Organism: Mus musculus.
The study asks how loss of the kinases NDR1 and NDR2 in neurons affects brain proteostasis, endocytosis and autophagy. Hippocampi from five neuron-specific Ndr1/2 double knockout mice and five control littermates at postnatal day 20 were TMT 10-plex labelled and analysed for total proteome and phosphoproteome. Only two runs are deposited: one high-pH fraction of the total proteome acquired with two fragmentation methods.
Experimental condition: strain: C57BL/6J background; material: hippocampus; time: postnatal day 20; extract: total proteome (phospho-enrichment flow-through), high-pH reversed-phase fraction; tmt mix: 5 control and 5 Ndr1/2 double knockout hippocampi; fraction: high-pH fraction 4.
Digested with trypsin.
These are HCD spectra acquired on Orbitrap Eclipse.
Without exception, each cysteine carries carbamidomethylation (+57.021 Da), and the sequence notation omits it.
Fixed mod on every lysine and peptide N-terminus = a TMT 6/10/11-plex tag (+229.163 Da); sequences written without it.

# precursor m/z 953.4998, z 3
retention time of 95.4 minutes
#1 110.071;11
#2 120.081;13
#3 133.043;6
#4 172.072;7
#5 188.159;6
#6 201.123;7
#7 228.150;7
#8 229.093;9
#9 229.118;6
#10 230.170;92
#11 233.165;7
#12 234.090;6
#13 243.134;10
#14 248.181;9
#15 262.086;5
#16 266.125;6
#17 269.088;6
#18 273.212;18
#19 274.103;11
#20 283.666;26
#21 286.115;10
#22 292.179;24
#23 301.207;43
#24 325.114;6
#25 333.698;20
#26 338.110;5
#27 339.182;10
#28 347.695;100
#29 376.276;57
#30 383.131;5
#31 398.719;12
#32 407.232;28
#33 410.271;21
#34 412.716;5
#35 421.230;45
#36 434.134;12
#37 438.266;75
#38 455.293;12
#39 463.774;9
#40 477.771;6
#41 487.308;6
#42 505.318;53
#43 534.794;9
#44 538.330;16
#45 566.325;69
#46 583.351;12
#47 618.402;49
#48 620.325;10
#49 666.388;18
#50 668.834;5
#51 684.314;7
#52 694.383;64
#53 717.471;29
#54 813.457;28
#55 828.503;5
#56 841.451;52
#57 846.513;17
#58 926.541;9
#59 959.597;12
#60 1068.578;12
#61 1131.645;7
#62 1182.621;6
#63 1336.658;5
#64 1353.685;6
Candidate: AHQQFINNGNICTGDLEVIEK
Confidence: 0.99
Formula: C118[13C]8H202N32[15N]2O39S; Bond coverage: 17 of 20; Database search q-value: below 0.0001; Residues the ladder does not order: I11-T13, G14-D15
Fragment ions: 110.071 [imm(H)]; 120.081 [imm(F)]; 133.043 [imm(C(cam))]; 172.072 [internal NG]; 201.123 [internal DL-CO]; 229.093 [internal NN]; 229.118 [internal DL]; 230.170 [whole tag]; 234.090 [internal CT-CO]; 243.134 [internal LE]; 262.086 [internal CT]; 266.125 [internal HQ]; 273.212 [a1]; 274.103 [internal TGD]; 283.666 [b3++]; 286.115 [internal NNG]; 301.207 [b1]; 339.182 [b4-NH3++]; 347.695 [b4++]; 376.276 [y1]; 410.271 [a2]; 412.716 [b5-NH3++]; 421.230 [b5++]; 434.134 [internal CTGD]; 438.266 [b2]; 477.771 [b6++]; 487.308 [y2-H2O]; 505.318 [y2]; 534.794 [b7++]; 538.330 [a3]; 566.325 [b3]; 618.402 [y3]; 620.325 [b9++]; 666.388 [a4]; 668.834 [b10-NH3++]; 694.383 [b4]; 717.471 [y4]; 813.457 [a5]; 828.503 [y5-H2O]; 841.451 [b5]; 846.513 [y5]; 959.597 [y6]; 1068.578 [b7]; 1131.645 [y8]; 1182.621 [b8]; 1336.658 [b10-NH3]; 1353.685 [b10]